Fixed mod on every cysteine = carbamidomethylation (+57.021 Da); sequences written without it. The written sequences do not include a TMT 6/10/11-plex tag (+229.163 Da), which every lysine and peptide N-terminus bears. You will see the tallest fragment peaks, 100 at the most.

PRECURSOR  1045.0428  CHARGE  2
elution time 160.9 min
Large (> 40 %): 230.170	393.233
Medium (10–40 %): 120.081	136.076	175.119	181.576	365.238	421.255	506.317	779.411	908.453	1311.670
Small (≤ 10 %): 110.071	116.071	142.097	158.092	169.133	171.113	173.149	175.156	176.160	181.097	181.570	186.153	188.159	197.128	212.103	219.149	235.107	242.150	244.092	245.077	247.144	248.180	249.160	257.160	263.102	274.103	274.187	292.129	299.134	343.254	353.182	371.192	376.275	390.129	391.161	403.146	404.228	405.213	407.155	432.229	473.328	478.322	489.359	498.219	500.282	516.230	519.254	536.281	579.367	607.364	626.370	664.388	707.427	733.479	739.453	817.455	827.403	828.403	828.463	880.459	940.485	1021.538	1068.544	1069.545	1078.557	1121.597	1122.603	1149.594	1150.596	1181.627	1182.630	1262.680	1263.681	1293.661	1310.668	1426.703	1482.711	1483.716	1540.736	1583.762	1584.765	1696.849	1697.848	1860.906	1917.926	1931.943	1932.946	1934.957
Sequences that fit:
  YITGDQ(+0.98)LGALYQDFVR: confident
Mods: deamidation on Q6
Monoisotopic mass: 2088.0731 Da
Mass error: -1.0 ppm
Share of listed intensity explained: 73%
Species: Mus musculus
Precursor neutral mass: 2088.071 Da
Interpreted peaks:
mz,ion
120.08,F immonium
136.08,Y immonium
158.09,y1-NH3
171.11,internal LG
175.12,y1
219.15,internal FV-CO
230.17,cleaved tag
235.11,internal DF-CO
242.15,internal LGA
244.09,internal QD
245.08,internal DQ(+0.98)
247.14,internal FV
257.16,y2-NH3
263.10,internal DF
274.10,internal TGD
274.19,y2
292.13,internal YQ
365.24,a1
371.19,internal Q(+0.98)LGA
391.16,internal QDF
393.23,b1
403.15,internal TGDQ(+0.98)
404.23,y3-NH3
405.21,internal LYQ
407.16,internal YQD
421.26,y3
478.32,a2
506.32,b2
519.25,y4-NH3
536.28,y4
579.37,a3
607.36,b3
664.39,b4
779.41,b5
827.40,y6
880.46,a6
908.45,b6
940.49,y7
1021.54,b7
1068.54,y9
1069.55,y9 M+1
1078.56,b8
1121.60,a9
1122.60,a9 M+1
1149.59,b9
1150.60,b9 M+1
1181.63,y10
1182.63,y10 M+1
1262.68,b10
1263.68,b10 M+1
1310.67,y11
1482.71,y13
1583.76,y14
1696.85,y15

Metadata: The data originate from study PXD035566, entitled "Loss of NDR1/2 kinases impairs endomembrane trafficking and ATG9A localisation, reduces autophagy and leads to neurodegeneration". organism=Mus musculus. The digestion used trypsin. Instrument used: Orbitrap Eclipse. Fragmentation used: HCD.